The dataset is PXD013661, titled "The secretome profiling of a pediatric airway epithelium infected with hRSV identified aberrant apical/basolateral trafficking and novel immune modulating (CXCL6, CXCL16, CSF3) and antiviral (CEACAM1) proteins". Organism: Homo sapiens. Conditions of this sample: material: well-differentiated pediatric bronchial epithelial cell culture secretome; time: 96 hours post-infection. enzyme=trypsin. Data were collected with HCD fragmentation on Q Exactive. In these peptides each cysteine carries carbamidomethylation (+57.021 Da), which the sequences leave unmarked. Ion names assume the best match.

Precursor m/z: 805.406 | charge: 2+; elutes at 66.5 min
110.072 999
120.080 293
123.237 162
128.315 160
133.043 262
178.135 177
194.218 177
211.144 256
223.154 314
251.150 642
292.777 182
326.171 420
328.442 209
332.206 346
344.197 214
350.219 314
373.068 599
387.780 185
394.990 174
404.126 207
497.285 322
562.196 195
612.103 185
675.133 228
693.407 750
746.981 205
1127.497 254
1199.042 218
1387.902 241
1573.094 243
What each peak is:
110.07  Imm-H
693.41  b6
251.15  b2
326.17  internal PID
332.21  b3-H2O
497.29  b4
350.22  b3
223.15  a2
120.08  Imm-F
133.04  Imm-C(cam)
211.14  internal PI
344.20  internal VFP
404.13  internal DQC
First choice: HIVFPVPIDQCIDG
Confidence: more likely than not